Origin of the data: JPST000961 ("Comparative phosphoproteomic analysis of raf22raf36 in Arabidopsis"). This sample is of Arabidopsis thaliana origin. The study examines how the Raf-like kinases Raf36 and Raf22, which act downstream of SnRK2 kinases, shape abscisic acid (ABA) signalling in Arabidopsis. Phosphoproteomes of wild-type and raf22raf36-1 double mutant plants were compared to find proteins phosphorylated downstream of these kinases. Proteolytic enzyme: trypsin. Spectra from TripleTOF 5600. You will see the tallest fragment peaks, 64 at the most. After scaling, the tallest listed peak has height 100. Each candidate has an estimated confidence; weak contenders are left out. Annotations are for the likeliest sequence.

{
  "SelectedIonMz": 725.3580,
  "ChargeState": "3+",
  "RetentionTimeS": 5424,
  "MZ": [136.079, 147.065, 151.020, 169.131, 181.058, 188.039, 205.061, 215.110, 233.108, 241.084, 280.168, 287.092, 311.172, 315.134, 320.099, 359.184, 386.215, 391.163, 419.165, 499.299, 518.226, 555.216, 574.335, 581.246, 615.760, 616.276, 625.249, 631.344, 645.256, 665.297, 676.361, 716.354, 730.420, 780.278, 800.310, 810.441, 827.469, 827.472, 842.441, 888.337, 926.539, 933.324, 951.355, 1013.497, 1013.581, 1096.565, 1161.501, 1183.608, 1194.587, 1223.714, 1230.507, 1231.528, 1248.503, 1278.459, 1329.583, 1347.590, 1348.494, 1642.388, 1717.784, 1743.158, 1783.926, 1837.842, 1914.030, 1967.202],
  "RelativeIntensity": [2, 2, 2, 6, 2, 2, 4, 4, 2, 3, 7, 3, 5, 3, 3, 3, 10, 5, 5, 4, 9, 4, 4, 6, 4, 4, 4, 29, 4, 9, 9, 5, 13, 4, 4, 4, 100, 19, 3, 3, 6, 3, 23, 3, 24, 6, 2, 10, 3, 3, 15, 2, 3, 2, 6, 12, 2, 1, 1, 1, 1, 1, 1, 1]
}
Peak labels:
574.335  y6+
631.344  y7+ +G
730.420  y8+ +V
827.472  y9+ +P
926.539  y10+ +V
1013.581  y11+ +S
1223.714  y13+ +PL
205.061  b2+ +GM(+15.99)
419.165  b4+ +DV
518.226  b5+ +V
780.278  b7+ +DM(+15.99)
951.355  b9+ +GN
1161.501  b11+ +PL
1248.503  b12+ +S
1347.590  b13+ +V
215.110  y2-NH3+
499.299  y5-H2O+
810.441  y9-NH3+
1230.507  b12-H2O+
1329.583  b13-H2O+
391.163  a4+
311.172  internal PVGG
Call: GM(+15.99)DVVDM(+15.99)GNPLSVPVGGATLGR
Conf.: 99%
Other contenders: none found
Backbone bonds with an ion: 11 of 21 | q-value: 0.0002 | Protein match: ATP synthase subunit beta, chloroplastic (atpB, P19366) | Order taken from the database: G1-M2, D3-V4, D6-M7, G8-N9, P10-L11, G17-R22